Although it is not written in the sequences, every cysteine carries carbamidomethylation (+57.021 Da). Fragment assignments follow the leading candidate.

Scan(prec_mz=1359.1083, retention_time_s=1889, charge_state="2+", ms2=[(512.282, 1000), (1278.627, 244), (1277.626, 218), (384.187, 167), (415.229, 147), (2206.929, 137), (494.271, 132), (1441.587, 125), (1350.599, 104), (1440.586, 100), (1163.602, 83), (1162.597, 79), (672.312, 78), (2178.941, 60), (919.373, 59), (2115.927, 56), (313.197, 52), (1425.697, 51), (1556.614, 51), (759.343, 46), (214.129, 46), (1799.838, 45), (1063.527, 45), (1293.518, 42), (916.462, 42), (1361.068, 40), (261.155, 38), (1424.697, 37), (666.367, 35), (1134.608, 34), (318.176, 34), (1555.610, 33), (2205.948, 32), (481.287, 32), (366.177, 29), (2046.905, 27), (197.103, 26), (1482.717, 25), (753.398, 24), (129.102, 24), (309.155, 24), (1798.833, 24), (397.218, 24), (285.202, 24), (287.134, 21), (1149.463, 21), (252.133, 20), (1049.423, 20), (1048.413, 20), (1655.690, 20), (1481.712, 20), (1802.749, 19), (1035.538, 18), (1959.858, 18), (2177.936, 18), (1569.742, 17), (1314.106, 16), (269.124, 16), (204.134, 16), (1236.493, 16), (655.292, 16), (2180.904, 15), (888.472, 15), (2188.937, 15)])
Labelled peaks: 204.13 y2, 261.16 y3, 318.18 y4, 415.23 y5, 512.28 y6, 672.31 y7, 759.34 y8, 919.37 y9, 1048.41 y10, 1149.46 y11, 1236.49 y12, 1293.52 y13, 1440.59 y14, 1555.61 y15, 214.13 b2, 313.20 b3, 481.29 b5, 666.37 b7, 753.40 b8, 916.46 b9, 1063.53 b10, 1162.60 b11, 1277.63 b12, 1424.70 b13, 1481.71 b14, 1798.83 b17, 129.10 y1-H2O, 655.29 y7-NH3, 197.10 b2-NH3, 285.20 a3, 888.47 a9, 1035.54 a10, 1134.61 a11, 1350.60 parent-NH3++, 252.13 int. PPG, 269.12 int. PGGG, 309.16 int. PPGG, 366.18 int. PPGGG, 1049.42 y10 iso1, 1163.60 b11 iso1, 1278.63 b12 iso1, 1425.70 b13 iso1, 1441.59 y14 iso1, 1482.72 b14 iso1, 1556.61 y15 iso1, 1799.84 b17 iso1
Likeliest peptide: GRVPAGQSYFVDFGSTECSCPPGGGK (prob. 99%)
Chemical formula: C116H173N33O39S2
Theoretical neutral mass: 2716.2010 Da
Mass error: +0.4 ppm
Backbone bonds with an ion: 21 of 25
Protein match: Fibulin-2 (FBLN2, P98095)
Position in protein: 81-106
Protein's organism: Homo sapiens

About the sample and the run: organism=Homo sapiens. Experimental condition: material: urine; clinical group: healthy; extract: protein fraction (ultrafiltration retentate, digested); fraction: fraction 6; method: LC-MS/MS, Q Exactive. Precursor fragmentation: HCD.